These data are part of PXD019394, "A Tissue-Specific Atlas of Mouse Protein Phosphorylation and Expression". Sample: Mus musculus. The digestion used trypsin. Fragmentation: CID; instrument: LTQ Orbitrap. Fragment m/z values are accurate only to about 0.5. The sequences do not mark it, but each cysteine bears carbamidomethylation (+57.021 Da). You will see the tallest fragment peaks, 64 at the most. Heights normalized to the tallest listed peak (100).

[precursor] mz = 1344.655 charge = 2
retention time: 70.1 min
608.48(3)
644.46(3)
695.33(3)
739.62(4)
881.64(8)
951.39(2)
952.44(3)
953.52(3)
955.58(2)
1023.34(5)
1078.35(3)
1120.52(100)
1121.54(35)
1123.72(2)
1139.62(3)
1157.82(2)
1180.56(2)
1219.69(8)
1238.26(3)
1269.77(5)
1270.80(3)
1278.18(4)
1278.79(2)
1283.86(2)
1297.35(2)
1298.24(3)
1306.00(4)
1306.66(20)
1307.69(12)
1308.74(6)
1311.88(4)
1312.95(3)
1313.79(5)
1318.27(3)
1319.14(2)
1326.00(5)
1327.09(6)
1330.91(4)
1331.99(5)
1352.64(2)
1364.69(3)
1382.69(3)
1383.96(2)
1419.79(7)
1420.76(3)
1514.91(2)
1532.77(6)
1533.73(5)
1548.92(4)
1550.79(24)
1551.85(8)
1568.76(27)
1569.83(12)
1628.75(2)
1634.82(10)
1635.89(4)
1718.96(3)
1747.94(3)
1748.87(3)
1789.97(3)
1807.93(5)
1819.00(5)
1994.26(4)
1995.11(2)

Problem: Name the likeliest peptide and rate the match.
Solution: VDTLSQPEALSQISVPAAWCTSGRD, near certain, 99%

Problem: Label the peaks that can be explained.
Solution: 644.46: b6, 695.33: y6, 881.64: y7, 952.44: y8, 1120.52: y10, 1121.54: y10 iso1, 1123.72: b11-H2O, 1219.69: y11, 1269.77: b12, 1270.80: b12 iso1, 1306.66: y12, 1307.69: y12 iso1, 1364.69: b13-H2O, 1382.69: b13, 1419.79: y13, 1420.76: y13 iso1, 1550.79: b15-H2O, 1568.76: b15, 1569.83: b15 iso1, 1634.82: y15, 1635.89: y15 iso1, 1718.96: b17-H2O, 1747.94: y16, 1748.87: y16 iso1, 1789.97: b18-H2O, 1807.93: b18, 1819.00: y17, 1994.26: b19, 1995.11: b19 iso1

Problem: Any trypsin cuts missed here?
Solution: 1, namely after R24.

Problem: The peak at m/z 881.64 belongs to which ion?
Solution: That's y7 at m/z 881.64, in other words the last 7 residues (WCTSGRD), charge 1+.

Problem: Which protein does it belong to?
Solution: N-terminal EF-hand calcium-binding protein 2 (Necab2, Q91ZP9), residues 365 to 389.

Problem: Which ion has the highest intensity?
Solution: The identity of the m/z 1120.52 peak is y10: the last 10 residues (PAAWCTSGRD), charge 1+.